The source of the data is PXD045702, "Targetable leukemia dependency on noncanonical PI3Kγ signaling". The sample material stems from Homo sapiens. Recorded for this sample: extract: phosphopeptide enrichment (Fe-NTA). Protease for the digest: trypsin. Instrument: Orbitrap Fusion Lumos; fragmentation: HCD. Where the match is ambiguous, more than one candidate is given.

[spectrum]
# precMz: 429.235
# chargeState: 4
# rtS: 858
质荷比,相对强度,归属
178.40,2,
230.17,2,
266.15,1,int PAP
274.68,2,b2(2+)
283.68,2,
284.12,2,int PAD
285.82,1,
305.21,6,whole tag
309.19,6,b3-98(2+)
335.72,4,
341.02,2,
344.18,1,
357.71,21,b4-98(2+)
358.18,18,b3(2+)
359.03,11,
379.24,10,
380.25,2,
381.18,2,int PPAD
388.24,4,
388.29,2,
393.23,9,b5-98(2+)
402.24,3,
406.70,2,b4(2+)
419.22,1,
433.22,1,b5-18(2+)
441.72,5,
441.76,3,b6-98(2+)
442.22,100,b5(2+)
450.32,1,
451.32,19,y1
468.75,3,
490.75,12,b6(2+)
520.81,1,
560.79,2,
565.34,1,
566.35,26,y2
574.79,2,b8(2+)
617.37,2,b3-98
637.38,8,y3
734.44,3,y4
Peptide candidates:
* [TMTpro]-SRS[Phospho]PAPPADK[TMTpro] [90%]
* [TMTpro]-S[Phospho]RSPAPPADK[TMTpro] [5%]
Same sequence; the site is what is uncertain.
Formula: C59[13C]14H123N16[15N]4O24P; Intensity explained: 80%; Bond coverage: 8 of 9; Precursor neutral mass: 1712.911 Da; Residues the ladder does not order: S1-R2